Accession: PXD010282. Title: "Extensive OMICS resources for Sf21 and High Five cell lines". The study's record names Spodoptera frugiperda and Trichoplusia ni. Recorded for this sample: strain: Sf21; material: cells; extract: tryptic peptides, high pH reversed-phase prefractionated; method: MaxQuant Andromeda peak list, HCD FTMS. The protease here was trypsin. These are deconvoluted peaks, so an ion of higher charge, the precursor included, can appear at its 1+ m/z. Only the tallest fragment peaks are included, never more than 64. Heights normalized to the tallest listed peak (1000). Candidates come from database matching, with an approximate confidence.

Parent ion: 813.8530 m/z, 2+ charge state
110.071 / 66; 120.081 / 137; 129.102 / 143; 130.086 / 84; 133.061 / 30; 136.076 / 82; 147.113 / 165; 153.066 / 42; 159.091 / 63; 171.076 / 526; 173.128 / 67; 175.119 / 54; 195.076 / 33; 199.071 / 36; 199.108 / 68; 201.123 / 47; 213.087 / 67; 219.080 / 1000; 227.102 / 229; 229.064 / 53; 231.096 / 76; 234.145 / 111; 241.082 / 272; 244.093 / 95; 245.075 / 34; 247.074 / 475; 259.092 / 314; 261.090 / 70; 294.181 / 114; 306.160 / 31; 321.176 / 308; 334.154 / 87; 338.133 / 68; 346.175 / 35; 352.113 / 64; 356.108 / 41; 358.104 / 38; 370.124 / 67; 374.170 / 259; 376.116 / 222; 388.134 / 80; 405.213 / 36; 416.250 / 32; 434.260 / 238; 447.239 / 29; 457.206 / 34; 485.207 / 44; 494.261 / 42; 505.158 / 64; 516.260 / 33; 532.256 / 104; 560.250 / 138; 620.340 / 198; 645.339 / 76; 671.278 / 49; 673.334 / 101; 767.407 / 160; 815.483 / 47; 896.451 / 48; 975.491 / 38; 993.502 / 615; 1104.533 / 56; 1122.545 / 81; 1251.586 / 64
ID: DMEEEPEFWLSSK
Est. probability: 99%
Calculated monoisotopic mass: 1625.6919 Da | Cleavages seen: 11 of 12 | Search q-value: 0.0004 | Precursor neutral mass: 1625.691 Da | Order not fixed by the main ion series: D1-M2
Explained peaks:
110.071 / 66 <none>; 120.081 / 137 <imm F>; 129.102 / 143 <y1-H2O>; 130.086 / 84 <y1-NH3>; 133.061 / 30 <none>; 136.076 / 82 <none>; 147.113 / 165 <y1>; 153.066 / 42 <none>; 159.091 / 63 <imm W>; 171.076 / 526 <none>; 173.128 / 67 <int. LS-CO>; 175.119 / 54 <none>; 195.076 / 33 <none>; 199.071 / 36 <none>; 199.108 / 68 <int. EP-CO>; 201.123 / 47 <int. LS>; 213.087 / 67 <none>; 219.080 / 1000 <a2>; 227.102 / 229 <int. EP>; 229.064 / 53 <b2-H2O>; 231.096 / 76 <int. EE-CO>; 234.145 / 111 <y2>; 241.082 / 272 <int. EE-H2O>; 244.093 / 95 <none>; 245.075 / 34 <none>; 247.074 / 475 <b2>; 259.092 / 314 <int. EE>; 261.090 / 70 <int. ME>; 294.181 / 114 <none>; 306.160 / 31 <int. FW-CO>; 321.176 / 308 <y3>; 334.154 / 87 <int. FW>; 338.133 / 68 <none>; 346.175 / 35 <none>; 352.113 / 64 <none>; 356.108 / 41 <none>; 358.104 / 38 <b3-H2O>; 370.124 / 67 <int. EEE-H2O>; 374.170 / 259 <int. PEF>; 376.116 / 222 <b3>; 388.134 / 80 <int. EEE>; 405.213 / 36 <none>; 416.250 / 32 <y4-H2O>; 434.260 / 238 <y4>; 447.239 / 29 <int. FWL>; 457.206 / 34 <none>; 485.207 / 44 <none>; 494.261 / 42 <none>; 505.158 / 64 <b4>; 516.260 / 33 <none>; 532.256 / 104 <none>; 560.250 / 138 <int. PEFW>; 620.340 / 198 <y5>; 645.339 / 76 <none>; 671.278 / 49 <none>; 673.334 / 101 <int. PEFWL>; 767.407 / 160 <y6>; 815.483 / 47 <none>; 896.451 / 48 <y7>; 975.491 / 38 <y8-H2O>; 993.502 / 615 <y8>; 1104.533 / 56 <y9-H2O>; 1122.545 / 81 <y9>; 1251.586 / 64 <y10>